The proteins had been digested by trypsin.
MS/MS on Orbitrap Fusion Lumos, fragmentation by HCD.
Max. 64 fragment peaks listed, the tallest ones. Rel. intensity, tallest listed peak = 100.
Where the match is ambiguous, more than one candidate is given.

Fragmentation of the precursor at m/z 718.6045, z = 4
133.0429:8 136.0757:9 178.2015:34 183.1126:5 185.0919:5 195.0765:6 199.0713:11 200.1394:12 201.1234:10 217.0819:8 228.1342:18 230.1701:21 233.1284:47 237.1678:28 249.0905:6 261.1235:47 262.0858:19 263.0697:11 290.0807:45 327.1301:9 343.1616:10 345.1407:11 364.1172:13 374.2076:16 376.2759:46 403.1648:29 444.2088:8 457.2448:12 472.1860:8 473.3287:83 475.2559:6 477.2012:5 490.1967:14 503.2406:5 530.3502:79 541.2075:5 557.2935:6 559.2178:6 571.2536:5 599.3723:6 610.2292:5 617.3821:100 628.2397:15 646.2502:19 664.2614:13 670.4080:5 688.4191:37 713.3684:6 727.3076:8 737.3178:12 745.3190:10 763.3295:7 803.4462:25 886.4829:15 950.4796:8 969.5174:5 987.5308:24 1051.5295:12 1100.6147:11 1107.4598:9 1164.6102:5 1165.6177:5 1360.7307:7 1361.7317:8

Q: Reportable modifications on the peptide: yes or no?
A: Yes; carbamidomethylation on C1, oxidation on M18 and a TMT 6/10/11-plex tag on K24.

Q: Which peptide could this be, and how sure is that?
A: C(+57.02)ELSSSVQTDINLPYLTM(+15.99)DASGPK(+229.16), 0.99

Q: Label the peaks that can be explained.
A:
133.0429: a1
136.0757: immonium Y
183.1126: int. LS-H2O
199.0713: int. TD-H2O
200.1394: int. VQ-CO
201.1234: int. LS
217.0819: int. TD
228.1342: int. VQ
230.1701: cleaved tag
233.1284: int. PY-CO
237.1678: y2^2
249.0905: int. TM(+15.99)
261.1235: int. PY
262.0858: a2
263.0697: int. M(+15.99)D
290.0807: b2
327.1301: int. QTD-H2O
343.1616: int. DIN
345.1407: int. QTD
364.1172: int. TM(+15.99)D
374.2076: int. LPY
376.2759: y1
403.1648: b3
444.2088: int. VQTD
472.1860: b4-H2O
473.3287: y2
475.2559: int. PYLT
477.2012: int. LTM(+15.99)D
490.1967: b4
530.3502: y3
559.2178: b5-H2O
599.3723: y4-H2O
617.3821: y4
646.2502: b6-H2O
664.2614: b6
670.4080: y5-H2O
688.4191: y5
737.3178: int. PYLTM(+15.99)D
745.3190: b7-H2O
763.3295: b7
803.4462: y6
886.4829: y7-CH4SO
950.4796: y7
987.5308: y8-CH4SO
1051.5295: y8
1100.6147: y9-CH4SO
1107.4598: b10
1164.6102: y9
1165.6177: y9+i
1360.7307: y11-CH4SO
1361.7317: y11-CH4SO+i

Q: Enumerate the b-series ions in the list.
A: b2, b3, b4, b6, b7 and b10.

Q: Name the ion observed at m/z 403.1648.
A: The signal at m/z 403.1648 is annotated b3: the first 3 residues (CEL), charge 1+.

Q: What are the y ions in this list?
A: y1, y2, y3, y4, y5, y6, y7, y8 and y9.